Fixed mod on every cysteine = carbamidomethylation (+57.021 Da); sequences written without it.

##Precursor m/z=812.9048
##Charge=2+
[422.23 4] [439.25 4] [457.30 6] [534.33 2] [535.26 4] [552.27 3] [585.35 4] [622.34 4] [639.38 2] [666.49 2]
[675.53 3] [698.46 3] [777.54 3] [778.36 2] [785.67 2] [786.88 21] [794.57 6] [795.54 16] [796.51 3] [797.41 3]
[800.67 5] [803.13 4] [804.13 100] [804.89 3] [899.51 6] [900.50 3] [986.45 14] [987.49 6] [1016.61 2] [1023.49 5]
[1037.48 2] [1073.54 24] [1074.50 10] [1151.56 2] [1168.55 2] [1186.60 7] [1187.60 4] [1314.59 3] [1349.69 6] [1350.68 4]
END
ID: QFYLSSSNLQYFK - secure, 99%
Intensity explained: 79%
What each peak is:
457.30 y(3)
585.35 y(4)
698.46 y(5)
899.51 y(7)
986.45 y(8)
1073.54 y(9)
1186.60 y(10)
1349.69 y(11)
675.53 y(11)^2
552.27 b(4)
639.38 b(5)
1168.55 b(10)
422.23 b(3)-17
534.33 b(4)-18
535.26 b(4)-17
622.34 b(5)-17
1023.49 b(9)-17
1151.56 b(10)-17
1314.59 b(11)-17
795.54 b(7)-18 or y(6)-17
804.13 prec-18^2
900.50 y(7) M+1
987.49 y(8) M+1
1074.50 y(9) M+1
1187.60 y(10) M+1
1350.68 y(11) M+1

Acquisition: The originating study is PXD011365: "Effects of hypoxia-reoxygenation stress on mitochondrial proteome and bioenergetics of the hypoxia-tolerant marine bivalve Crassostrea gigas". Origin (species): Magallana gigas. The sample: material: gill mitochondria; extract: phosphoprotein-enriched mitochondrial proteins. The enzyme used for digestion was trypsin. Fragment masses are of low resolution, good to about 0.5 m/z.